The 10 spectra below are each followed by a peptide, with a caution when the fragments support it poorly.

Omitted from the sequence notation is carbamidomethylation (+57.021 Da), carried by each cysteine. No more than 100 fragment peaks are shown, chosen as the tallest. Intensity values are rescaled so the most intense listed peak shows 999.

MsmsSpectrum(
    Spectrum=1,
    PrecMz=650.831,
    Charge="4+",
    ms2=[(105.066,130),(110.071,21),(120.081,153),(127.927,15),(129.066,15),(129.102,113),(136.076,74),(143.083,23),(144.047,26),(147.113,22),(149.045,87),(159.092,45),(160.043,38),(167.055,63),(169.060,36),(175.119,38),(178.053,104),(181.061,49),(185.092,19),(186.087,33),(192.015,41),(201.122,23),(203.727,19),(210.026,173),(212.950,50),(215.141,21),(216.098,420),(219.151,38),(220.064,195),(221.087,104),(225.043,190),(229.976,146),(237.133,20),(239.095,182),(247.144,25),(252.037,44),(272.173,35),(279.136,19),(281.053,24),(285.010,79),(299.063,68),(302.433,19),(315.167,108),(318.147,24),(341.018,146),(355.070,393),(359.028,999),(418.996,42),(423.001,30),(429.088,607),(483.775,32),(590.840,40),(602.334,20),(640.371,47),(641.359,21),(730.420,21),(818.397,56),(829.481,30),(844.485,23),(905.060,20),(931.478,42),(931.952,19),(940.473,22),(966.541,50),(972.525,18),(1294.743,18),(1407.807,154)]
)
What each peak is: 147.113 is y1 +K, 730.420 is y6, 829.481 is y7 +V, 966.541 is y8 +H, 483.775 is y8++, 590.840 is y10++ +TI, 640.371 is y11++ +V, 1407.807 is y13 +GA, 940.473 is y17++, 216.098 is b2 +SQ, 315.167 is b3 +V, 129.102 is y1-H2O, 931.478 is y17-H2O++, 110.071 is imm H, 120.081 is imm F
Peptide candidates:
1. SQVFSTADDNQGAVTIHVLQGERK (prob. 0.90)
Calculated monoisotopic mass: 2599.2990 Da
Bond coverage: 10 of 23
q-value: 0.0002

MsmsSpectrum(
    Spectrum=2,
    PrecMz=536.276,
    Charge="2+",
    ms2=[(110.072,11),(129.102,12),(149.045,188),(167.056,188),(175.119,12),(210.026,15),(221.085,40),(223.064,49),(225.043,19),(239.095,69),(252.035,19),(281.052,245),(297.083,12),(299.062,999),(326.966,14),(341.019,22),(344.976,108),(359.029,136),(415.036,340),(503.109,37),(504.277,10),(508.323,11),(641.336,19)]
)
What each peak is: 175.119 is y1 +R, 504.277 is y4 +TVE, 641.336 is y5 +H, 110.072 is imm H
Peptide candidates:
1. DTTLHTVER (prob. 0.90)
Calculated monoisotopic mass: 1070.5356 Da
Bond coverage: 3 of 8
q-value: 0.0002

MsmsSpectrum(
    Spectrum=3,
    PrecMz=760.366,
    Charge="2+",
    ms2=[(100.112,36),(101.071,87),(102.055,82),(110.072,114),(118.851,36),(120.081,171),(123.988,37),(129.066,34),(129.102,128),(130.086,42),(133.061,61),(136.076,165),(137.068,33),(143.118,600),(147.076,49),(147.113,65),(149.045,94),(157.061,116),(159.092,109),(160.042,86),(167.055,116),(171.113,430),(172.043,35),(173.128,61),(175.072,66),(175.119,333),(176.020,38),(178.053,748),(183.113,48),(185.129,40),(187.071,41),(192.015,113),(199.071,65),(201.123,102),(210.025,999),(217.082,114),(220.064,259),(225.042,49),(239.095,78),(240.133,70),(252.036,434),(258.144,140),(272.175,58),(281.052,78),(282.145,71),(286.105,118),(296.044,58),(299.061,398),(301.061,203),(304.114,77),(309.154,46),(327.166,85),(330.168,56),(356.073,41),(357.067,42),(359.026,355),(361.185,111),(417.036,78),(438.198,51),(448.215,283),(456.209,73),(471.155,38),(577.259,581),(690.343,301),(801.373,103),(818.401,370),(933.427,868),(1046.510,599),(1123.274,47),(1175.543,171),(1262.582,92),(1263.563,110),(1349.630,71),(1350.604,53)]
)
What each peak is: 175.119 is y1 +R, 361.185 is y3 +GE, 448.215 is y4 +S, 577.259 is y5 +E, 690.343 is y6 +I, 818.401 is y7 +Q, 933.427 is y8 +D, 1046.510 is y9 +L, 1175.543 is y10 +E, 1262.582 is y11 +S, 1349.630 is y12 +S, 171.113 is b2 +GL, 258.144 is b3 +S, 801.373 is y7-NH3, 240.133 is b3-H2O, 327.166 is b4-H2O, 456.209 is b5-H2O, 143.118 is a2, 147.076 is internal-SS-CO, 157.061 is internal-SS-H2O, 173.128 is internal-LS-CO, 175.072 is internal-SS, 183.113 is internal-LS-H2O, 187.071 is internal-GE, 199.071 is internal-SE-H2O, 201.123 is internal-LS, 217.082 is internal-SE, 286.105 is internal-SSE-H2O, 304.114 is internal-SSE, 330.168 is internal-SEL, 101.071 is imm Q, 102.055 is imm E
Peptide candidates:
1. GLSSELDQIESGER (prob. 0.99)
Calculated monoisotopic mass: 1518.7162 Da
Bond coverage: 11 of 13
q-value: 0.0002

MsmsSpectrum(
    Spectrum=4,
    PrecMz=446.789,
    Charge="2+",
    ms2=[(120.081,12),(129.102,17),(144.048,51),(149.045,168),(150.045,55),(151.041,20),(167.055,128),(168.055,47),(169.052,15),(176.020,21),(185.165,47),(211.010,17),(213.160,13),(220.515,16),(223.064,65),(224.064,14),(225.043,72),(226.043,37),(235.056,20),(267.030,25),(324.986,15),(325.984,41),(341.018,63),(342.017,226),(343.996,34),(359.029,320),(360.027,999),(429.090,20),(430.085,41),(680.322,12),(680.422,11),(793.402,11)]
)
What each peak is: 680.422 is y6, 213.160 is b2 +VI, 185.165 is a2
Peptide candidates:
1. VILVHGVR (prob. 0.60)

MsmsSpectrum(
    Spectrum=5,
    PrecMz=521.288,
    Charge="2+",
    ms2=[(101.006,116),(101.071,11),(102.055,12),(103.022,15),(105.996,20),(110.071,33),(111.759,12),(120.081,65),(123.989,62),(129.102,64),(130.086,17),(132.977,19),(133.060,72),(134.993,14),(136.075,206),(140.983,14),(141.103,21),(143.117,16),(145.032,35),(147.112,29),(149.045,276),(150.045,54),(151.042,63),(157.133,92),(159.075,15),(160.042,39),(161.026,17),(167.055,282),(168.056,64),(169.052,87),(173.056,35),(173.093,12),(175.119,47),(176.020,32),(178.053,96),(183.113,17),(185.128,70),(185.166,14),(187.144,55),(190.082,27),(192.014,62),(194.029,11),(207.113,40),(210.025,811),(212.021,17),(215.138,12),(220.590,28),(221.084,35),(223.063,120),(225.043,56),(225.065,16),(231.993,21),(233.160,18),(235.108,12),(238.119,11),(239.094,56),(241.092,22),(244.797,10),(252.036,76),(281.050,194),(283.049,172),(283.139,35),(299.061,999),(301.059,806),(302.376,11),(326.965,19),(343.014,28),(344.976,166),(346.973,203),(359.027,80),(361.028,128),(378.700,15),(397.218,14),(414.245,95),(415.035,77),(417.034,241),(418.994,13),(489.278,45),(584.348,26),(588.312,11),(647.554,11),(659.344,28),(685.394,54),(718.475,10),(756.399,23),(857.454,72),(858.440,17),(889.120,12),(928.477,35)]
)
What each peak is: 175.119 is y1 +R, 414.245 is y4 +PAA, 584.348 is y6 +GL, 685.394 is y7 +T, 857.454 is y9 +GD, 928.477 is y10 +A, 185.128 is b2 +LA, 397.218 is y4-NH3, 157.133 is a2
Peptide candidates:
1. LAGDTGLPAAR (prob. 0.90)
Calculated monoisotopic mass: 1040.5615 Da
Bond coverage: 6 of 10
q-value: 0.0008

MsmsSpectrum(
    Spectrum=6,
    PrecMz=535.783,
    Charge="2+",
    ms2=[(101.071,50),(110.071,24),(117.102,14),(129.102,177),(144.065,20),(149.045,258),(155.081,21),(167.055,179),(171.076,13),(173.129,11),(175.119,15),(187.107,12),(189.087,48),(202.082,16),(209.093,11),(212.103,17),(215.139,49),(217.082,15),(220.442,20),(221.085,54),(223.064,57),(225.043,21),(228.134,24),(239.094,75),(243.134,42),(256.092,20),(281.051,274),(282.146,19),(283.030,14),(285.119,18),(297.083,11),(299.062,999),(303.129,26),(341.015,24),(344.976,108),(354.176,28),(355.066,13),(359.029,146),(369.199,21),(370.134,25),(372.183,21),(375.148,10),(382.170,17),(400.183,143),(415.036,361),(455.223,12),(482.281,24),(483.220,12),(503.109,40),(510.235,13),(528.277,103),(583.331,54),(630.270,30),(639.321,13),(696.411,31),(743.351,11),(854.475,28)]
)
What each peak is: 175.119 is y1 +R, 369.199 is y3 +GH, 482.281 is y4 +L, 583.331 is y5 +T, 696.411 is y6 +I, 854.475 is y8 +GT, 217.082 is b2 +DT, 375.148 is b4 +GT, 256.092 is b3-H2O, 189.087 is a2, 110.071 is imm H
Peptide candidates:
1. DTGTITLGHR (prob. 0.90)
Calculated monoisotopic mass: 1069.5516 Da
Bond coverage: 6 of 9
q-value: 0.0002

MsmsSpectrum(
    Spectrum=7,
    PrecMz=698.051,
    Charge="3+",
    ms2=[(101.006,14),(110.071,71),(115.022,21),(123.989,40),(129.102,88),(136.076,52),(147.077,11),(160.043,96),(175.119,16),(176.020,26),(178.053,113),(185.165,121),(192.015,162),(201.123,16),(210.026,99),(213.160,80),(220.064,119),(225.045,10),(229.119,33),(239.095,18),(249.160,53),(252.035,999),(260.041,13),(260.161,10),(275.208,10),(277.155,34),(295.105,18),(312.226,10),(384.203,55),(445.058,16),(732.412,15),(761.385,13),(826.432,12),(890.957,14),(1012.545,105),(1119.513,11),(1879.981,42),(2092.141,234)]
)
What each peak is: 275.208 is y2 +KK, 732.412 is y6, 826.432 is y14++, 890.957 is y15++ +E, 1879.981 is y16 +V, 213.160 is b2 +LV, 312.226 is b3 +V, 129.102 is y1-H2O, 761.385 is y13-NH3++, 185.165 is a2, 110.071 is imm H
Peptide candidates:
1. LVVELQGDQQHLSEQLKK (prob. 0.90)
Calculated monoisotopic mass: 2091.1324 Da
Bond coverage: 5 of 17
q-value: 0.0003

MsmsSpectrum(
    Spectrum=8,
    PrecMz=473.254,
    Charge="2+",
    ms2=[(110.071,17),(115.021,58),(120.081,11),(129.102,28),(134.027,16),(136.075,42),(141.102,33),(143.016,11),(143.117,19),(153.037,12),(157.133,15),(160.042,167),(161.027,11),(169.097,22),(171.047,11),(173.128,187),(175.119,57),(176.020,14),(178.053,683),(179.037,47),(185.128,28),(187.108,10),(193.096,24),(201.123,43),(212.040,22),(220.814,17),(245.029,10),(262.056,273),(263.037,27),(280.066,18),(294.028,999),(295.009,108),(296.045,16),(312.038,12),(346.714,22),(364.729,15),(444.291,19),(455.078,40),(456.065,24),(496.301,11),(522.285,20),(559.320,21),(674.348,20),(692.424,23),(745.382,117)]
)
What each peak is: 175.119 is y1 +R, 444.291 is y4 +AVV, 559.320 is y5 +D, 674.348 is y6 +D, 745.382 is y7 +A, 201.123 is b2 +SI, 173.128 is a2
Peptide candidates:
1. SIADDAVVR (prob. 0.90)
Calculated monoisotopic mass: 944.4927 Da
Bond coverage: 5 of 8
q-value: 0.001

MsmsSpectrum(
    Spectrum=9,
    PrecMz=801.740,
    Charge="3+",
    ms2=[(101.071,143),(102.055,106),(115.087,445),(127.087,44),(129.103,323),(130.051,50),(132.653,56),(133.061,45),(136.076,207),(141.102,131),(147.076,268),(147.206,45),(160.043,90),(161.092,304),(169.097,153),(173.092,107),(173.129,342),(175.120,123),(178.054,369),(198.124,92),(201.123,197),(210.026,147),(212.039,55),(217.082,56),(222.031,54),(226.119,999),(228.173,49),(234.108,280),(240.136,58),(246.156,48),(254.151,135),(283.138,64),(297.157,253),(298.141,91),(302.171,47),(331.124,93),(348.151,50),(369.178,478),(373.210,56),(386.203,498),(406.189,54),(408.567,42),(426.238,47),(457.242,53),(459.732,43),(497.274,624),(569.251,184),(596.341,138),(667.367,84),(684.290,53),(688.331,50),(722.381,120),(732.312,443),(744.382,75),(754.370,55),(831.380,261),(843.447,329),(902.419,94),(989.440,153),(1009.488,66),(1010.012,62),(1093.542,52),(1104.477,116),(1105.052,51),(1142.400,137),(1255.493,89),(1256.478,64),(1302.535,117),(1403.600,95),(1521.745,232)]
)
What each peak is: 161.092 is y2 +AA, 386.203 is y4 +PQ, 457.242 is y5 +A, 754.370 is y8 +PAE, 173.092 is b2 +AT, 373.210 is b4 +VT, 744.382 is b7 +DKQ, 843.447 is b8 +V, 1093.542 is b10 +SY, 1521.745 is b14, 1009.488 is b19++, 369.178 is y4-NH3, 569.251 is y6-NH3, 254.151 is b3-H2O, 297.157 is internal-APQ, 298.141 is internal-PAE, 302.171 is internal-TVT, 426.238 is internal-KPAE, 101.071 is imm Q, 102.055 is imm E, 136.076 is imm Y
Peptide candidates:
1. ATVTDKQVSYEEAVKPAEAPQAA (prob. 0.90)
Calculated monoisotopic mass: 2402.1965 Da
Bond coverage: 10 of 22
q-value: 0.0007

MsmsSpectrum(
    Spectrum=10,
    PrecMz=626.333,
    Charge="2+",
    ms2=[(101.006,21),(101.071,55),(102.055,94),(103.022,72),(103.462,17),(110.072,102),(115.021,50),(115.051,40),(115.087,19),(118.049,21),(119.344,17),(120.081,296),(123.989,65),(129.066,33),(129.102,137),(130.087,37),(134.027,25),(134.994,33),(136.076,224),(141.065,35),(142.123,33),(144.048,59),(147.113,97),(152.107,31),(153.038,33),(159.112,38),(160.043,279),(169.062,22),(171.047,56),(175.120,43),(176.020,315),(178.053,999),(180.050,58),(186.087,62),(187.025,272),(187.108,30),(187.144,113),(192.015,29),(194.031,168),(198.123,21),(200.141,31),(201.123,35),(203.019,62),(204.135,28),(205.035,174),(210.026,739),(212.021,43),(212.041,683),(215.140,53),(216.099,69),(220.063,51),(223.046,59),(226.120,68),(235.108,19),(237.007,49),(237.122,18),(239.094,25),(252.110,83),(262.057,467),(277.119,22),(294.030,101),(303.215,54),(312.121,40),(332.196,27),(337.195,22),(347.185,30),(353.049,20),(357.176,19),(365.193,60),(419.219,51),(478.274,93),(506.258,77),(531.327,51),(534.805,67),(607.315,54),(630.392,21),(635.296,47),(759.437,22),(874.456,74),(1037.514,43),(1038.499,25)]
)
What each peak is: 147.113 is y1 +K, 303.215 is y2 +R, 531.327 is y4 +LD, 630.392 is y5 +V, 759.437 is y6 +E, 215.140 is b2 +LT, 129.102 is y1-H2O, 130.087 is y1-NH3, 187.144 is a2, 102.055 is imm E, 136.076 is imm Y
Peptide candidates:
1. LTYDEVLDRK (prob. 0.90)
Calculated monoisotopic mass: 1250.6507 Da
Bond coverage: 6 of 9
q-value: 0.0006

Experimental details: Proteolysis: trypsin. Tandem mass spectra were obtained on Orbitrap Fusion. Charge deconvolution was applied to those fragments whose charge was readable.